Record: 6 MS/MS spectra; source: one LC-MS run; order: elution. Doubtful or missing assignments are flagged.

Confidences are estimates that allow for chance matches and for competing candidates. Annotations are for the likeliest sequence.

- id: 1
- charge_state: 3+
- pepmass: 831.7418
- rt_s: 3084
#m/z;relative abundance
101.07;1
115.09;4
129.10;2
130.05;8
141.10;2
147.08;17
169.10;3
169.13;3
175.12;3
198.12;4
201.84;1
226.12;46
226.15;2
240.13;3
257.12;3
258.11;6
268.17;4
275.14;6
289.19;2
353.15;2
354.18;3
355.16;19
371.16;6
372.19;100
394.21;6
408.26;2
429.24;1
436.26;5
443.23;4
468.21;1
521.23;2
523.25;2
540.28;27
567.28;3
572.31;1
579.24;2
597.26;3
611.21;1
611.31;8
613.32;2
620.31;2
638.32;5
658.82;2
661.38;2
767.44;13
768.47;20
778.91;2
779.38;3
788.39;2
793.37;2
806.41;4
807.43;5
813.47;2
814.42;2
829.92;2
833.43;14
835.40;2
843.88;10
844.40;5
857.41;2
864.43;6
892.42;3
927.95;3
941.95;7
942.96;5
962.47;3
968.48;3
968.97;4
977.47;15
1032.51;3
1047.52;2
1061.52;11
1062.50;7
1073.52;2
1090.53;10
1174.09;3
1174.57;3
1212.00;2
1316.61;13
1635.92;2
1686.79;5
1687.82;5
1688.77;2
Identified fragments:
m/z 147.08: y(1)
m/z 275.14: y(2)
m/z 372.19: y(3)
m/z 443.23: y(4)
m/z 540.28: y(5)
m/z 611.31: y(6)
m/z 807.43: y(8)
m/z 521.23: b(4)
m/z 962.47: b(8)
m/z 1090.53: b(9)
m/z 1316.61: b(11)
m/z 658.82: b(11)^2+
m/z 779.38: b(14)^2+
m/z 1686.79: b(15)
m/z 843.88: b(15)^2+
m/z 892.42: b(16)^2+
m/z 941.95: b(17)^2+
m/z 977.47: b(18)^2+
m/z 1061.52: b(20)^2+
m/z 1174.09: b(22)^2+
m/z 130.05: y(1)-17
m/z 257.12: y(2)-18
m/z 258.11: y(2)-17
m/z 354.18: y(3)-18
m/z 355.16: y(3)-17
m/z 523.25: y(5)-17
m/z 226.12: b(2)-17
m/z 1073.52: b(9)-17
m/z 968.48: b(18)-18^2+
m/z 968.97: b(18)-17^2+
m/z 141.10: int. AP-28
m/z 169.10: int. AP
m/z 240.13: int. APA
m/z 268.17: int. PVA
m/z 371.16: int. EPGS
m/z 394.21: int. PAPQ
m/z 436.26: int. PVAPA
m/z 468.21: int. PEPGS
m/z 597.26: int. PEPGSE
m/z 101.07: immonium Q
Matches:
* K[Carbamidomethyl]GYDQANKQPEPGSEPVAPAPQQ [very low, 30%]
* KGYDQANK[Carbamidomethyl]QPEPGSEPVAPAPQQ [very low, 25%]
* KGYD[Carbamidomethyl]QANKQPEPGSEPVAPAPQQ [very low, 20%]

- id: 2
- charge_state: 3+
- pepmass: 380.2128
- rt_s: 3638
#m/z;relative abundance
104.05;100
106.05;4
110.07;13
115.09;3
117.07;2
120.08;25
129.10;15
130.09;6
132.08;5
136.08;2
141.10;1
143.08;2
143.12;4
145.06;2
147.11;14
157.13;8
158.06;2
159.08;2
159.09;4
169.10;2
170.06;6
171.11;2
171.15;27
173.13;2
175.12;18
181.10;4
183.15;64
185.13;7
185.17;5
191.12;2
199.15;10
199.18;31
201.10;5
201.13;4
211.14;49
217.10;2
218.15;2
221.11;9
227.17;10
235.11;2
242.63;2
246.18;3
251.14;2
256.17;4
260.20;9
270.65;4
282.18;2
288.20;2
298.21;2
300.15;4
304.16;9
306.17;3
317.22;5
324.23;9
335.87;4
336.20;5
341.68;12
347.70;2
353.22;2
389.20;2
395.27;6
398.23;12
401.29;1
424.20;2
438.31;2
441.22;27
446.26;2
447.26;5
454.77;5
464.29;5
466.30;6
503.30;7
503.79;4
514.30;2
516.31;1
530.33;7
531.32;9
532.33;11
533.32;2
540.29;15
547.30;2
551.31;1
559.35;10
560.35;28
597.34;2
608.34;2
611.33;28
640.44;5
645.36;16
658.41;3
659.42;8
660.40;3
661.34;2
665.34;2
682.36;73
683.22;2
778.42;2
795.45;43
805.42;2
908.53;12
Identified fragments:
m/z 175.12: y(1)
m/z 304.16: y(2)
m/z 441.22: y(3)
m/z 221.11: y(3)^2+
m/z 540.29: y(4)
m/z 270.65: y(4)^2+
m/z 611.33: y(5)
m/z 306.17: y(5)^2+
m/z 682.36: y(6)
m/z 341.68: y(6)^2+
m/z 795.45: y(7)
m/z 398.23: y(7)^2+
m/z 908.53: y(8)
m/z 454.77: y(8)^2+
m/z 503.30: y(9)^2+
m/z 335.87: y(9)^3+
m/z 424.20: y(3)-17
m/z 665.34: y(6)-17
m/z 778.42: y(7)-17
m/z 446.26: y(8)-17^2+
m/z 201.10: a(2)
m/z 115.09: int. AA-28
m/z 143.08: int. AA
m/z 143.12: int. AV-28
m/z 157.13: int. IA-28
m/z 171.11: int. AV
m/z 183.15: int. PL-28
m/z 185.13: int. IA
m/z 199.18: int. LI-28
m/z 211.14: int. PL
m/z 227.17: int. LI
m/z 256.17: int. IAA
m/z 298.21: int. LIA
m/z 324.23: int. PLI
m/z 395.27: int. PLIA
m/z 466.30: int. PLIAA
m/z 104.05: immonium M
m/z 110.07: immonium H
m/z 336.20: y(9)^3+ isotope
Matches:
* MPLIAAVHER isolated at M+2 [high, 99%]

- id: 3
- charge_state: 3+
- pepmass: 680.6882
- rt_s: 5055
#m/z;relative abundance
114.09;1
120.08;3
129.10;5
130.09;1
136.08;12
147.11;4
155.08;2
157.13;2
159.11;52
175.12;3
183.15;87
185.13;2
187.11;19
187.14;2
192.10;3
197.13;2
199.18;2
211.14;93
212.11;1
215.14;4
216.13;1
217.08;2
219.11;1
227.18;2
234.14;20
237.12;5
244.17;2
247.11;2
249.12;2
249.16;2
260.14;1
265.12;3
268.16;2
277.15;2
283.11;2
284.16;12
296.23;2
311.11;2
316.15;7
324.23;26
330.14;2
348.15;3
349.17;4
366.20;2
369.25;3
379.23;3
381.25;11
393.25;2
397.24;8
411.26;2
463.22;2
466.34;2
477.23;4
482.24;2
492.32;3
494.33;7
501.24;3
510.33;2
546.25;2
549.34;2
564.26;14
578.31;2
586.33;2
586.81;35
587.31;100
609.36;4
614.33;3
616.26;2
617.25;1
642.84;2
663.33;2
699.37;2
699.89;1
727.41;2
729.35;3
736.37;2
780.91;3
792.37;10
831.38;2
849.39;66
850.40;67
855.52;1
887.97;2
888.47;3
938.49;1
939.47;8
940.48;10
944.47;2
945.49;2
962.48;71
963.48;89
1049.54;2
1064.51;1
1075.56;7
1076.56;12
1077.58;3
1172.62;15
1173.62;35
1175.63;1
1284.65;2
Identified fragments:
m/z 175.12: y(1)
m/z 501.24: y(4)
m/z 614.33: y(5)
m/z 727.41: y(6)
m/z 855.52: y(7)
m/z 1284.65: y(11)
m/z 642.84: y(11)^2+
m/z 699.37: y(12)^2+
m/z 780.91: y(13)^2+
m/z 887.97: y(15)^2+
m/z 938.49: y(16)^2+
m/z 265.12: b(2)
m/z 940.48: b(8)
m/z 247.11: b(2)-18
m/z 348.15: b(3)-18
m/z 237.12: a(2)
m/z 136.08: immonium Y
m/z 888.47: y(15)^2+ isotope
Matches:
* YTTIYIANEDKIINPDR isolated at M+1 [fairly high, 90%]

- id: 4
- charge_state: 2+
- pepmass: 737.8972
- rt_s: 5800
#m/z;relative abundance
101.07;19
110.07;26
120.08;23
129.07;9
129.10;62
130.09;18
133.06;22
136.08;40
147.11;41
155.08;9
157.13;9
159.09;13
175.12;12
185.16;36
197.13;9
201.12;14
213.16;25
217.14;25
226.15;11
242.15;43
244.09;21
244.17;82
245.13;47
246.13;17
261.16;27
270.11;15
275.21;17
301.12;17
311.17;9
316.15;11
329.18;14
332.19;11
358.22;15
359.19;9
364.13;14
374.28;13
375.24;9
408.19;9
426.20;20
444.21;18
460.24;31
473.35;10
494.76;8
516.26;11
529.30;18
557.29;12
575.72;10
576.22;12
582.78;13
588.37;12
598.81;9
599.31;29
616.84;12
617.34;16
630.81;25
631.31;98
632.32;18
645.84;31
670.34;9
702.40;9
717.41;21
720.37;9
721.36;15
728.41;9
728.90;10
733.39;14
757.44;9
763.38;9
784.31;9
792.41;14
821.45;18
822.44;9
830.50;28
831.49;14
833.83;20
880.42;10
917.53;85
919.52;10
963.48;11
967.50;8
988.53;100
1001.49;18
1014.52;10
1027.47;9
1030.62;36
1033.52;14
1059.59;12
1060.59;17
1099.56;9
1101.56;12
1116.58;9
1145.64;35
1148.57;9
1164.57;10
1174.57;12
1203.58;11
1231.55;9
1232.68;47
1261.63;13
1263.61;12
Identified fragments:
m/z 175.12: y(1)
m/z 721.36: y(6)
m/z 792.41: y(7)
m/z 988.53: y(9)
m/z 494.76: y(9)^2+
m/z 1116.58: y(10)
m/z 245.13: b(2)
m/z 358.22: b(3)
m/z 516.26: y(4)-17
m/z 1099.56: y(10)-17
m/z 217.14: a(2)
m/z 101.07: immonium Q
m/z 120.08: immonium F
Matches:
* MLLQPVASTPFNR isolated at M+1 [medium, 80%]

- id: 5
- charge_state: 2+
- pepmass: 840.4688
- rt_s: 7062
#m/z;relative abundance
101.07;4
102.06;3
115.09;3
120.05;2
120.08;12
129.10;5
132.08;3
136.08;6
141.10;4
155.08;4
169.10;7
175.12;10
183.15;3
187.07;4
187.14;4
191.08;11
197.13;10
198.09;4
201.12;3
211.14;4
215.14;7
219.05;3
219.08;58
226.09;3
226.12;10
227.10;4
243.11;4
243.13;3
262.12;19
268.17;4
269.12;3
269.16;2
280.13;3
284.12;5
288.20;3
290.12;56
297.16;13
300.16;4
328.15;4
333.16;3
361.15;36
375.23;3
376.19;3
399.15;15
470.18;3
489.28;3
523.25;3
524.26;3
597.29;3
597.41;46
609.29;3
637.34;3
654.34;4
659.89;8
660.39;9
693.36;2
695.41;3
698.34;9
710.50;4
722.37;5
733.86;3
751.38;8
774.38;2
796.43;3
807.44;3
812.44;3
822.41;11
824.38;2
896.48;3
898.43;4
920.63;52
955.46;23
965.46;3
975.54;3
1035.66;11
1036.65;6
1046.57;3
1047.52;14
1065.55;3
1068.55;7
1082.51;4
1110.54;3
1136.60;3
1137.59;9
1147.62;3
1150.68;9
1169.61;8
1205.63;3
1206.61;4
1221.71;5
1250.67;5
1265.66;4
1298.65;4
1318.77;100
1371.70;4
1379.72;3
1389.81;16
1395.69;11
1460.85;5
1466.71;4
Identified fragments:
m/z 175.12: y(1)
m/z 288.20: y(2)
m/z 597.41: y(5)
m/z 710.50: y(6)
m/z 920.63: y(8)
m/z 1035.66: y(9)
m/z 1150.68: y(10)
m/z 1221.71: y(11)
m/z 1318.77: y(12)
m/z 659.89: y(12)^2+
m/z 1389.81: y(13)
m/z 695.41: y(13)^2+
m/z 1460.85: y(14)
m/z 219.08: b(2)
m/z 290.12: b(3)
m/z 361.15: b(4)
m/z 1082.51: b(11)
m/z 155.08: b(2)-64
m/z 226.12: b(3)-64
m/z 297.16: b(4)-64
m/z 120.05: a(1)
m/z 191.08: a(2)
m/z 262.12: a(3)
m/z 333.16: a(4)
m/z 141.10: int. AP-28
m/z 169.10: int. AP
m/z 183.15: int. PL-28
m/z 187.07: int. AD
m/z 197.13: int. PV
m/z 211.14: int. PL
m/z 284.12: int. PAD
m/z 399.15: int. PADD
m/z 660.39: y(12)^2+ isotope
Matches:
* M[Oxidation]AAAPADDPLIPVILR isolated at M+1 [high, 99%]

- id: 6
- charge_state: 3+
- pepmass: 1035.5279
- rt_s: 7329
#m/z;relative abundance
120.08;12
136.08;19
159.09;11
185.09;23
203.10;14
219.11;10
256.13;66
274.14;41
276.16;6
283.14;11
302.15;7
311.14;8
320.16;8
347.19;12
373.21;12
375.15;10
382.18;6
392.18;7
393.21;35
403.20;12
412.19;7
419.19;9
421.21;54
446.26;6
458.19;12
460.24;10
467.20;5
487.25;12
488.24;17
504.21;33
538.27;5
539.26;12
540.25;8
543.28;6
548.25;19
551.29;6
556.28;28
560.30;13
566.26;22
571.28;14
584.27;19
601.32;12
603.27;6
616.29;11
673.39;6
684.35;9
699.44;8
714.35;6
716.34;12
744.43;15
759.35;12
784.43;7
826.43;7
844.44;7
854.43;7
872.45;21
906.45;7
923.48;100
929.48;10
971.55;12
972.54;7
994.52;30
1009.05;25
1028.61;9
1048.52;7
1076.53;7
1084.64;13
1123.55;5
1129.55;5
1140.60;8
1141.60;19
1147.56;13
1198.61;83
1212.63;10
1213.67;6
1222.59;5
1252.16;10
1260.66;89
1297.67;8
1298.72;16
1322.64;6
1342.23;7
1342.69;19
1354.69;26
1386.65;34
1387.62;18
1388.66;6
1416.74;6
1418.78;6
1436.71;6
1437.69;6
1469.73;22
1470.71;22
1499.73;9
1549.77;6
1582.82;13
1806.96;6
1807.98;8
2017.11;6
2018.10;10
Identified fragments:
m/z 276.16: y(2)
m/z 347.19: y(3)
m/z 446.26: y(4)
m/z 560.30: y(5)
m/z 673.39: y(6)
m/z 744.43: y(7)
m/z 971.55: y(9)
m/z 1084.64: y(10)
m/z 1298.72: y(12)
m/z 1806.96: y(17)
m/z 2017.11: y(19)
m/z 1009.05: y(19)^2+
m/z 1260.66: y(24)^2+
m/z 203.10: b(2)
m/z 274.14: b(3)
m/z 421.21: b(4)
m/z 584.27: b(5)
m/z 543.28: y(5)-17
m/z 1252.16: y(24)-17^2+
m/z 185.09: b(2)-18
m/z 256.13: b(3)-18
m/z 403.20: b(4)-18
m/z 566.26: b(5)-18
m/z 1470.71: b(28)-17^2+
m/z 393.21: a(4)
m/z 556.28: a(5)
m/z 302.15: int. TAF-18
m/z 320.16: int. TAF
m/z 382.18: int. AFY
m/z 504.21: int. PGSFD
m/z 120.08: immonium F
m/z 136.08: immonium Y
m/z 2018.10: y(19) isotope
Matches:
* TTAFYPGSFDPITNGHVDVLVQALNVAEK isolated at M+1 [fairly high, 90%]
* TTAFYPGSFDPITN[Deamidated]GHVDVLVQALNVAEK [very low, 5%]

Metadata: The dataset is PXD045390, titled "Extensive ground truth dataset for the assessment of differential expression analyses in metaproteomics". The protease here was trypsin. Instrument: Orbitrap Exploris 480; fragmentation: HCD.